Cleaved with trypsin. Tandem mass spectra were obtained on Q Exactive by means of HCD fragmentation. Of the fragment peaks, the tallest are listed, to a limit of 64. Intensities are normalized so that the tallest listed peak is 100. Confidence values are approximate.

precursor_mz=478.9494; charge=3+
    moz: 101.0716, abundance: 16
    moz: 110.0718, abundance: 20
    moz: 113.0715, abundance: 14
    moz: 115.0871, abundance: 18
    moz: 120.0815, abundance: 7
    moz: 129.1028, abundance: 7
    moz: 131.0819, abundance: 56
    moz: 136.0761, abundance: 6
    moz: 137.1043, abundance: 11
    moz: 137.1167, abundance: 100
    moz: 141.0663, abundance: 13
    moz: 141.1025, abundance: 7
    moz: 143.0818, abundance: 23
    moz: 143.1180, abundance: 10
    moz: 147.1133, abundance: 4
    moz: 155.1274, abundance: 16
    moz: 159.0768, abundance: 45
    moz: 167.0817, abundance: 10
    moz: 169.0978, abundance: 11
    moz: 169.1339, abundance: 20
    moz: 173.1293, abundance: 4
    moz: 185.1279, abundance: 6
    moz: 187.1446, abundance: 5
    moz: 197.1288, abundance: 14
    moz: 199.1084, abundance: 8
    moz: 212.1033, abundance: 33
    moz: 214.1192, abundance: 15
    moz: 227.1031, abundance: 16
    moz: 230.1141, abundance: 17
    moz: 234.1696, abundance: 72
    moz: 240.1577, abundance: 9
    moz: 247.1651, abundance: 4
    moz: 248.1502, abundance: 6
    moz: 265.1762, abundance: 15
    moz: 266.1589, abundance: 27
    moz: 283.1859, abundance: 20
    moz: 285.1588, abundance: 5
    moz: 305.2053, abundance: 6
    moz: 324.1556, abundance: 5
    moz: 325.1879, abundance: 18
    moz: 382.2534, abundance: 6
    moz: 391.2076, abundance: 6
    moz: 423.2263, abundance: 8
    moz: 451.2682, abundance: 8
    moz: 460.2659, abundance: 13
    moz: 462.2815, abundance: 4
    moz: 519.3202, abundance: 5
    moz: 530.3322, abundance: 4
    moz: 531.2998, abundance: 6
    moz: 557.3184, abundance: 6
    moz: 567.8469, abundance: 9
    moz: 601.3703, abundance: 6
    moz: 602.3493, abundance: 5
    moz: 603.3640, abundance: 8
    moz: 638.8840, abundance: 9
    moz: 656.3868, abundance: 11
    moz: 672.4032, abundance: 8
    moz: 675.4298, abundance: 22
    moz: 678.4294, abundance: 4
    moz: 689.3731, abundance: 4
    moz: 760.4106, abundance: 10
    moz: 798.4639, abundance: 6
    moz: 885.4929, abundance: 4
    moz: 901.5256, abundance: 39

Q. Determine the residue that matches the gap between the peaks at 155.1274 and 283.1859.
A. Gap: 128.0585 | Match: glutamine (Q) | Residue mass: 128.0586

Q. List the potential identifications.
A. {"ASAAPK[Label:13C(6)15N(2)]PEPVPVQK[Label:13C(6)15N(2)]": "99%"}

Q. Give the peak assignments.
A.
  137.1167 y1-18
  131.0819 a2
  159.0768 b2
  901.5256 y8
  212.1033 b3-18
  266.1589 y2-17
  675.4298 y6
  283.1859 y2
  325.1879 int(PVQ)
  230.1141 b3
  155.1274 y1
  101.0716 imm. Q
  265.1762 y2-18
  141.0663 b2-18
  460.2659 int(PK[Label:13C(6)15N(2)]PE)
  656.3868 int(PK[Label:13C(6)15N(2)]PEPV)
  760.4106 b8
  567.8469 y10^2
  638.8840 y12^2
  240.1577 y4^2
  603.3640 y11^2
  423.2263 int(PEPV)
  451.2682 y8^2
  305.2053 int(APK[Label:13C(6)15N(2)])
  557.3184 int(PK[Label:13C(6)15N(2)]PEP)
  382.2534 y3
  324.1556 int(PEP)
  519.3202 y9^2
  462.2815 y4-17

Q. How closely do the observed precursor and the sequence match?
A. m/z calculated: 478.9477. Resulting error: +3.5 ppm.

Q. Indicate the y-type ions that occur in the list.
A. y1, y2, y3, y4, y6, y8, y9, y10, y11 and y12.

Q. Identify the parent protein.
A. PDZ and LIM domain protein 5 (PDLIM5, Q96HC4, Homo sapiens), residues 84 to 97.

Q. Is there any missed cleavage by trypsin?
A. Missed cleavages: none.